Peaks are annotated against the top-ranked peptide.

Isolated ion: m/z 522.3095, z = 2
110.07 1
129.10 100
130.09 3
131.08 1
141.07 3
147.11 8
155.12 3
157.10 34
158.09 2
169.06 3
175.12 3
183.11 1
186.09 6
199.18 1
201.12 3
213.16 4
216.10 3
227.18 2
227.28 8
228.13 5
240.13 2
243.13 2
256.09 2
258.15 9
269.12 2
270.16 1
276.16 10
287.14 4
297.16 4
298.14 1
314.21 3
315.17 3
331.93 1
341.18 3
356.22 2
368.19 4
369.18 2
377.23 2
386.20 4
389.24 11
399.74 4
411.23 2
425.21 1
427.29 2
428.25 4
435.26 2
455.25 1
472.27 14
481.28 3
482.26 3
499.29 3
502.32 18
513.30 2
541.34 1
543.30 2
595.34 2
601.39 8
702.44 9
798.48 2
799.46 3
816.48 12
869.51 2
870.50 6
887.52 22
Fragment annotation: 147.11: y(1) +K, 276.16: y(2) +E, 389.24: y(3) +I, 502.32: y(4) +L, 601.39: y(5) +V, 702.44: y(6) +T, 816.48: y(7) +N, 887.52: y(8) +A, 157.10: b(2) +GV, 228.13: b(3) +A, 130.09: y(1)-NH3, 258.15: y(2)-H2O, 798.48: y(7)-H2O, 799.46: y(7)-NH3, 399.74: y(7)-H2O(2+), 869.51: y(8)-H2O, 870.50: y(8)-NH3, 435.26: y(8)-H2O(2+), 425.21: b(5)-H2O, 129.10: a(2), 513.30: prec-H2O(2+), 158.09: int AN-CO, 183.11: int TV-H2O, 186.09: int AN, 199.18: int LI-CO, 201.12: int TV, 213.16: int VL, 216.10: int NT, 227.18: int LI, 243.13: int IE, 269.12: int ANT-H2O, 287.14: int ANT, 297.16: int NTV-H2O, 314.21: int TVL, 315.17: int NTV, 356.22: int LIE, 386.20: int VANT, 427.29: int TVLI, 428.25: int NTVL
Top candidate: GVANTVLIEK (firm, 99%)
Mods: none | Molecular formula: C46H82N12O15 | Monoisotopic mass: 1042.6023 Da | Precursor mass error: +2.1 ppm | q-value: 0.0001 | Stretches of unproven order: G1-V2

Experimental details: The enzyme used for digestion was trypsin. MS/MS fragmentation: HCD.